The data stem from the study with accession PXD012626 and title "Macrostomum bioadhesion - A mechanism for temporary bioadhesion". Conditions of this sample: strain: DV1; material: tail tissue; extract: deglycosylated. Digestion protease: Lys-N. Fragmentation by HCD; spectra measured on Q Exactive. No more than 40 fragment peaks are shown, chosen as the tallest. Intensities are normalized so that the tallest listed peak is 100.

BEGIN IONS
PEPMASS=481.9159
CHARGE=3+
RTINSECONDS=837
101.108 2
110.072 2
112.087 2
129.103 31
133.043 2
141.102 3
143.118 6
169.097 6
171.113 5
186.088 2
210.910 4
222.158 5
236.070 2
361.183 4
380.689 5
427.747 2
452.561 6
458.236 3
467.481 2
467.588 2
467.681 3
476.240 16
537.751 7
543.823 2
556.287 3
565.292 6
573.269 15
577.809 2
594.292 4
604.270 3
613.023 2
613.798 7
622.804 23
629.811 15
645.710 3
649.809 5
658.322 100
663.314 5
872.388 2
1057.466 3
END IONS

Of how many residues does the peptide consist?
Length: 13 residues.

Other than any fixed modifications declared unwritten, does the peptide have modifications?
No, nothing to report.

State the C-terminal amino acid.
Alanine, written A.

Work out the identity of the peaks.
361.183 → y3
604.270 → y5
380.689 → y6²⁺
537.751 → y9²⁺
573.269 → y10²⁺
629.811 → y11²⁺
658.322 → y12²⁺
872.388 → y7-NH3
1057.466 → y9-NH3
649.809 → y12-NH3²⁺
169.097 → b2-NH3
141.102 → b3-H2O²⁺
101.108 → a1
476.240 → precursor-NH3³⁺
143.118 → GL-CO internal
171.113 → GL internal
186.088 → AN internal
112.087 → R-NH3 immonium

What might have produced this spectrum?
  KGLANAERNERDA 99%

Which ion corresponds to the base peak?
At m/z 658.322: y12²⁺, corresponding to the last 12 residues (GLANAERNERDA), charge 2+.